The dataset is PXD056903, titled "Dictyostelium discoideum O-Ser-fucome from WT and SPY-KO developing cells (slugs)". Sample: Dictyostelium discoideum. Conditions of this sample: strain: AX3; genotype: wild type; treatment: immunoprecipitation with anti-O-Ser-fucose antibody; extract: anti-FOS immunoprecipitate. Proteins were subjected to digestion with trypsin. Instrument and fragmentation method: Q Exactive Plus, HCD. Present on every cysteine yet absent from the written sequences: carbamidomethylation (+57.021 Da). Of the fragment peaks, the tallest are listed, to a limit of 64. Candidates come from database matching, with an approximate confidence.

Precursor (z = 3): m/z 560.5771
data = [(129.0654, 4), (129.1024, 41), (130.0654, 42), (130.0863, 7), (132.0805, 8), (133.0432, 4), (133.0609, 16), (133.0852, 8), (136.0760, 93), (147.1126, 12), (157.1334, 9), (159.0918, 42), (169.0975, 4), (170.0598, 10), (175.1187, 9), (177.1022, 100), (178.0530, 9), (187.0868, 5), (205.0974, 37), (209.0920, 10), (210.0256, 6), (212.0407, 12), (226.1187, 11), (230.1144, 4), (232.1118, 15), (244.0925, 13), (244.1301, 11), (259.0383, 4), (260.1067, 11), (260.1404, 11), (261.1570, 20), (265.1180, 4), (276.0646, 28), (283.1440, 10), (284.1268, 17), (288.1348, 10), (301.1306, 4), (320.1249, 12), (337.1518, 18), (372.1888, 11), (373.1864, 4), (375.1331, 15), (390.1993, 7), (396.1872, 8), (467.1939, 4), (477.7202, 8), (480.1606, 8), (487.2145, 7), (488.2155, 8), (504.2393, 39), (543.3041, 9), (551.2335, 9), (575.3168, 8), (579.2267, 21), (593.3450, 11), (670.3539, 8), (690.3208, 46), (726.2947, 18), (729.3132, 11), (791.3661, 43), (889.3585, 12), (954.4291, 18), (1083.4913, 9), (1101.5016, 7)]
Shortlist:
- GFDCVFYTWNENK: 99%
Monoisotopic mass: 1678.7086 Da
Matched intensity: 75%
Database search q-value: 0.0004
Precursor neutral mass: 1678.709 Da
Annotated peaks: 129.1024: y1-H2O, 130.0863: y1-NH3, 133.0432: immonium C(cam), 136.0760: immonium Y, 147.1126: y1, 159.0918: immonium W, 177.1022: a2, 187.0868: b2-H2O, 205.0974: b2, 232.1118: internal CV-CO, 244.0925: internal NE, 244.1301: y2-NH3, 260.1067: internal CV, 260.1404: internal TW-CO, 261.1570: y2, 265.1180: internal YT, 276.0646: internal DC, 288.1348: internal TW, 301.1306: internal WN, 320.1249: b3, 337.1518: y5-NH3(2+), 372.1888: y3-H2O, 375.1331: internal DCV, 390.1993: y3, 396.1872: y6(2+), 477.7202: y7(2+), 480.1606: b4, 487.2145: y4-NH3, 504.2393: y4, 579.2267: b5, 690.3208: y5, 726.2947: b6, 729.3132: y11-H2O(2+), 791.3661: y6, 889.3585: b7, 954.4291: y7, 1083.4913: y8-H2O, 1101.5016: y8